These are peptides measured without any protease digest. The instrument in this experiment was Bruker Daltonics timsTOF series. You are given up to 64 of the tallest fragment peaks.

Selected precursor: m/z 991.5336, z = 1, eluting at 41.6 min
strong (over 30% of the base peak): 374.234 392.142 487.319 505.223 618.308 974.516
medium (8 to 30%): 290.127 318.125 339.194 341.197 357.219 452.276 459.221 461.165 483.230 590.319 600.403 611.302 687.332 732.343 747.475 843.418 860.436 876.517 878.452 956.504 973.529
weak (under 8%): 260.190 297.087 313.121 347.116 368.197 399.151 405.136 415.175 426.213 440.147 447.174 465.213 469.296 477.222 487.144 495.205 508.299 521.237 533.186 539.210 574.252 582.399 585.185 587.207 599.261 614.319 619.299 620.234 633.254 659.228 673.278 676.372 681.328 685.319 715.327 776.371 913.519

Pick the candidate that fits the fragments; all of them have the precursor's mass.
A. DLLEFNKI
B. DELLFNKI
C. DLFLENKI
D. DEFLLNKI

Pick D, DEFLLNKI. Matched b and y ions: 6 for A, 7 for B, 6 for C and 11 for D.

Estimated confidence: 99%
Peak assignments: 260.190 y_2, 374.234 y_3, 392.142 b_3, 477.222 a_4, 487.319 y_4, 505.223 b_4, 590.319 a_5, 600.403 y_5, 618.308 b_5, 715.327 b_6-NH3, 732.343 b_6, 747.475 y_6, 843.418 b_7-NH3, 860.436 b_7, 876.517 y_7, 973.529 precursor-H2O, 974.516 precursor-NH3